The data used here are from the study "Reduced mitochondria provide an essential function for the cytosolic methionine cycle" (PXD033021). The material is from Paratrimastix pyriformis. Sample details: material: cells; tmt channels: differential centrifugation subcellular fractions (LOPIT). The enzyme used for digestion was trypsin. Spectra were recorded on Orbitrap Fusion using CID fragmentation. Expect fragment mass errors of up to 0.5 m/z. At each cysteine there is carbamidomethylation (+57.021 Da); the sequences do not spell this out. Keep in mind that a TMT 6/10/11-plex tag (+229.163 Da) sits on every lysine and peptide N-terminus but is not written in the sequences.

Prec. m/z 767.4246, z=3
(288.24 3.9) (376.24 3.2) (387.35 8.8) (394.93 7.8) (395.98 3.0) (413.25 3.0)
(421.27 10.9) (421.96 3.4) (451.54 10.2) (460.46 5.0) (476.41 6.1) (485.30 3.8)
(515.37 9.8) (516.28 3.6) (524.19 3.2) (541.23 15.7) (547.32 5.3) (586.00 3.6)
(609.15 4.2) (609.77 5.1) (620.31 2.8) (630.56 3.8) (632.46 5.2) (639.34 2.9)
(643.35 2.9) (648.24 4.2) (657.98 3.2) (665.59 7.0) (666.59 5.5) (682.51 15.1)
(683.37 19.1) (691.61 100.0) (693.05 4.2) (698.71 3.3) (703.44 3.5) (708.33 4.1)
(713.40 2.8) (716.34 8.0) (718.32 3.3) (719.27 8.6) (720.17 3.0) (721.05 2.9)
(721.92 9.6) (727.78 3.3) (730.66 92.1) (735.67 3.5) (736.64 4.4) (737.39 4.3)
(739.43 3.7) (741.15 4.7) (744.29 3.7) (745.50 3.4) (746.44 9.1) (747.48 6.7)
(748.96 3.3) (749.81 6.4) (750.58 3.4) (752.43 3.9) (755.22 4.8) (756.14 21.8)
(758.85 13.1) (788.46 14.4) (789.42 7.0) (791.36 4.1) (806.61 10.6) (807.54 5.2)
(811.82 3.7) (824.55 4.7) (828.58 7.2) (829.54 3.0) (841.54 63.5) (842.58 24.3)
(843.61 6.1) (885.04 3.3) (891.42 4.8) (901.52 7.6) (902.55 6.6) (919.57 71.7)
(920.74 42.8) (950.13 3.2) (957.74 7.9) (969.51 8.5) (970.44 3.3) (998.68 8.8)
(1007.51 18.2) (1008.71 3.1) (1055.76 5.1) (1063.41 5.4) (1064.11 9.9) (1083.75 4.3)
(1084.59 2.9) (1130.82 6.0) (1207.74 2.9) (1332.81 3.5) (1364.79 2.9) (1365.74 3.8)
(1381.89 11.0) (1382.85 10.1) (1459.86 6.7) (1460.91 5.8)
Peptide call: GLFTASLPNSNQPTQQVLR
Confidence: almost certain
Calculated mass: 2299.2487 Da; Precursor mass error: +1.4 ppm; Share of listed intensity explained: 60%; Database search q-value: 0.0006; Protein match: Uncharacterized protein (PAPYR_5575, A0ABQ8UHA3); Observed mass: 2299.252 Da; Cleavage: one end was not made by the enzyme
Fragment assignments:
- y2, 288.24
- y3, 387.35
- y7++, 421.27
- y4, 515.37
- y4 iso1, 516.28
- b3, 547.32
- y10++, 586.00
- y12-H2O++, 682.51
- y12++, 691.61
- b12++, 730.66
- b6-H2O, 788.46
- b6-H2O iso1, 789.42
- b6, 806.61
- b6 iso1, 807.54
- y7-NH3, 824.55
- y7, 841.54
- y7 iso1, 842.58
- b7, 919.57
- b7 iso1, 920.74
- y8, 969.51
- y8 iso1, 970.44
- y18++ or b17++, 1007.51
- y9, 1083.75
- y9 iso1, 1084.59
- b9, 1130.82
- y12, 1381.89
- y12 iso1, 1382.85
- b12, 1459.86
- b12 iso1, 1460.91